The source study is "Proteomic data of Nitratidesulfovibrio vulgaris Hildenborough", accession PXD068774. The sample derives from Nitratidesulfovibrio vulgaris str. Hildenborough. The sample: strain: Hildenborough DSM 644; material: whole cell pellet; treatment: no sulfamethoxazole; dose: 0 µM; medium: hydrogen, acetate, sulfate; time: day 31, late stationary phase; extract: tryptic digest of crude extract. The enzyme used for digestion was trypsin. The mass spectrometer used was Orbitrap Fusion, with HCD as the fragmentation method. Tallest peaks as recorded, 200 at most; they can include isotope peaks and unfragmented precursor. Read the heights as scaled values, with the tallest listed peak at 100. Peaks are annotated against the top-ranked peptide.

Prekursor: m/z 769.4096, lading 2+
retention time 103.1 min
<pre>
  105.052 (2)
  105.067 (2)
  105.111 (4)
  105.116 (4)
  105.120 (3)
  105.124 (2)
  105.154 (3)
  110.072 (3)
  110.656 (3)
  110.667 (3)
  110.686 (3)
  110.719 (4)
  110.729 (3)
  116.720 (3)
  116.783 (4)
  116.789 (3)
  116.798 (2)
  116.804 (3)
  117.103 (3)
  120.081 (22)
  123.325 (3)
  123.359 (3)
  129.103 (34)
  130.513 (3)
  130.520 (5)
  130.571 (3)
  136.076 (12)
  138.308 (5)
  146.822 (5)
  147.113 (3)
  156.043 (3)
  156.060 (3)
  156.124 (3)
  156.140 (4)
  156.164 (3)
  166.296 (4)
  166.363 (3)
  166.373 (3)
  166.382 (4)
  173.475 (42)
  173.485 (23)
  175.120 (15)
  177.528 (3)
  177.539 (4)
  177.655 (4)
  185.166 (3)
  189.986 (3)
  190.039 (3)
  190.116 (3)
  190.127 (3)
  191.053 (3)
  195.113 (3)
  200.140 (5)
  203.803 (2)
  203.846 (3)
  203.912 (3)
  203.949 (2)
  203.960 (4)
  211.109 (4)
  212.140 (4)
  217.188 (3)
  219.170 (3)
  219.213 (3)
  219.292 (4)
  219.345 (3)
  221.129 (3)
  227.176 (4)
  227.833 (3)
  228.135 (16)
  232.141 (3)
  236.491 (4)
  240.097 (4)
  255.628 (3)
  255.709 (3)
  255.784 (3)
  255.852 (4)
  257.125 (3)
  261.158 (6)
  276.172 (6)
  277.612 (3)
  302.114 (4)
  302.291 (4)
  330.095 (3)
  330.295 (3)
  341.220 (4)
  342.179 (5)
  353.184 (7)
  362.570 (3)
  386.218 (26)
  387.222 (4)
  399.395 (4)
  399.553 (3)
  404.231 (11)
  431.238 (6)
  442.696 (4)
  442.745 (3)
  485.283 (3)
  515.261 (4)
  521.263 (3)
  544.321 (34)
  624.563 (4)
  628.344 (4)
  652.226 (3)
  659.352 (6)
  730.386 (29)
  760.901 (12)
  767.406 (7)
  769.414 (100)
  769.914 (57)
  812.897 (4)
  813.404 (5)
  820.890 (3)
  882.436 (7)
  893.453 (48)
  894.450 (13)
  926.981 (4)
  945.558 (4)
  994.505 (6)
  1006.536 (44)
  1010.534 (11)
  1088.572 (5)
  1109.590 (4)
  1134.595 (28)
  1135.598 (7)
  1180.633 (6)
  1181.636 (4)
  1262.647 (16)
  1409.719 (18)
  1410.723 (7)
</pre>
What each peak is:
* 769.414 = precursor++
* 769.914 = precursor++ isotope
* 893.453 = y7
* 1006.536 = y8
* 544.321 = y4
* 730.386 = y6
* 1134.595 = y9
* 386.218 = b3-H2O
* 120.081 = immonium F
* 1409.719 = y11
* 1262.647 = y10
* 175.120 = y1
* 894.450 = y7 isotope
* 760.901 = precursor-NH3++
* 136.076 = immonium Y
* 404.231 = b3
* 1135.598 = y9 isotope
* 1410.723 = y11 isotope
* 431.238 = y3
* 659.352 = y5
* 276.172 = b2
* 994.505 = b8
* 515.261 = b4-NH3
* 387.222 = b3-H2O isotope
* 628.344 = b5-NH3
* 257.125 = int QQ
Proposed peptide: KFQQLYADLQQR 0.99
Modified residues: none; Formula: C69H108N20O20; Cleavages seen: 10 of 11; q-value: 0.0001; From protein: Lipoprotein, putative (DVU_1537, Q72BU7); Measured neutral mass: 1536.805 Da; Order not fixed by the main ion series: none